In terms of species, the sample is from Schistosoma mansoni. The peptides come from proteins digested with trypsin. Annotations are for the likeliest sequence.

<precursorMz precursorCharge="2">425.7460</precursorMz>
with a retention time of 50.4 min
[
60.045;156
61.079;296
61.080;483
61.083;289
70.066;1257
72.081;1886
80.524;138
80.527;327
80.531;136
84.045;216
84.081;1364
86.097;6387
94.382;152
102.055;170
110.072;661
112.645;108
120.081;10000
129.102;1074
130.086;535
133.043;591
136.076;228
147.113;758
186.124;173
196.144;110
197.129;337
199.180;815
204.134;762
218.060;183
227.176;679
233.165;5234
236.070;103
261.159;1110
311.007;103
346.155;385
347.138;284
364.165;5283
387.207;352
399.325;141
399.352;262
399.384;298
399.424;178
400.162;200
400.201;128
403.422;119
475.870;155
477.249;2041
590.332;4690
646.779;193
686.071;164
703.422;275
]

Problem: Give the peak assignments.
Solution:
147.113 → y1+
204.134 → y2+
364.165 → y3+
477.249 → y4+
590.332 → y5+
703.422 → y6+
261.159 → b2+
129.102 → y1-H2O+
130.086 → y1-NH3+
186.124 → y2-H2O+
346.155 → y3-H2O+
347.138 → y3-NH3+
233.165 → a2+
199.180 → int LL-CO
218.060 → int C[+57.0215]G
227.176 → int LL
387.207 → int LLC[+57.0215]
84.081 → Imm-K-NH3
86.097 → Imm-L/I
120.081 → Imm-F
133.043 → Imm-C(cam)

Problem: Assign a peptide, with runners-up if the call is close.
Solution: FLLLC[+57.0215]GK 99%

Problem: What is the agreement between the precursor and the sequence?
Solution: -0.9 ppm, based on a calculated m/z of 425.7464.

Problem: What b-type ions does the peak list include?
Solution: b2.